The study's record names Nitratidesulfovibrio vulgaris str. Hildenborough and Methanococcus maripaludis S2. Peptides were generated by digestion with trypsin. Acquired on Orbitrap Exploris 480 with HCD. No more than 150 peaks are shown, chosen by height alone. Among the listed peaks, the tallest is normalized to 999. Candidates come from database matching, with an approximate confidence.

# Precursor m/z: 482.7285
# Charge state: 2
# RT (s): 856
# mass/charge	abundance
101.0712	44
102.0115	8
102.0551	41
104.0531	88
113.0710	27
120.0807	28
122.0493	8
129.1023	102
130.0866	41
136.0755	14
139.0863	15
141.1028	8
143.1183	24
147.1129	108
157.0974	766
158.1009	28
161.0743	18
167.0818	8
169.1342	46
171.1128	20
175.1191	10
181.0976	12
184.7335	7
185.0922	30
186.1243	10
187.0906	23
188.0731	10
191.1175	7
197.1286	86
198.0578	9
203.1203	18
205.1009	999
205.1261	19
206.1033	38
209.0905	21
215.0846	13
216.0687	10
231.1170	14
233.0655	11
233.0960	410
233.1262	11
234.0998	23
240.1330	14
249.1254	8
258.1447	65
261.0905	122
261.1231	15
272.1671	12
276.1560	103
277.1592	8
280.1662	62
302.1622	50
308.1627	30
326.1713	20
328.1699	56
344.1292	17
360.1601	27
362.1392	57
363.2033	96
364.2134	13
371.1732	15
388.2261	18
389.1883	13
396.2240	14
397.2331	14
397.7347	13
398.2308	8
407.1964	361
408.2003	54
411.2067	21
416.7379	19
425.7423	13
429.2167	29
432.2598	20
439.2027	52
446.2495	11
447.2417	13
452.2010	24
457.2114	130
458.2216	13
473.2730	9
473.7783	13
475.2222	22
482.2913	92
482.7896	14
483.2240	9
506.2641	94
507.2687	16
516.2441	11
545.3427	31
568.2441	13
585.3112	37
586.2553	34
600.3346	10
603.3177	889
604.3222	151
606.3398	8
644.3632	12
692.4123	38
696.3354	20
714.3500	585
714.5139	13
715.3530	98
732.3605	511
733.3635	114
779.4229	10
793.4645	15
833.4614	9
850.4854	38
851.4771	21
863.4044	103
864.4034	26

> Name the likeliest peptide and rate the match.
TMEPVMEK
Reliability: 0.99
Other contenders: none found

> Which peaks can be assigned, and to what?
205.10,a2
603.32,y5
714.35,y6-H2O
732.36,y6
233.10,b2
407.20,y3
604.32,y5 isotope
457.21,MEPV internal
261.09,ME internal
733.36,y6 isotope
147.11,y1
276.16,y2
863.40,y7
129.10,y1-H2O
715.35,y6-H2O isotope
506.26,y4
104.05,Imm-M
197.13,PV internal
258.14,y2-H2O
362.14,b3
328.17,PVM internal
408.20,y3 isotope
302.16,y5++
169.13,PV-CO internal
130.09,y1-NH3
102.06,Imm-E
206.10,a2 isotope
585.31,y5-H2O
308.16,EPV-H2O internal
360.16,VME internal
864.40,y7 isotope
234.10,b2 isotope
326.17,EPV internal
203.12,VM-CO internal
344.13,b3-H2O
507.27,y4 isotope
231.12,VM internal
215.08,b2-H2O
389.19,y3-H2O
277.16,y2 isotope

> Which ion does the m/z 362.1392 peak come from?
m/z 362.1392 = b3; the first 3 residues (TME), charge 1+.

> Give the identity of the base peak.
Identity of m/z 205.1009: a2 - the first 2 residues (TM), charge 1+, minus CO.

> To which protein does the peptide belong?
Aspartokinase (lysC, Q6LYH4, Methanococcus maripaludis), residues 272 to 279.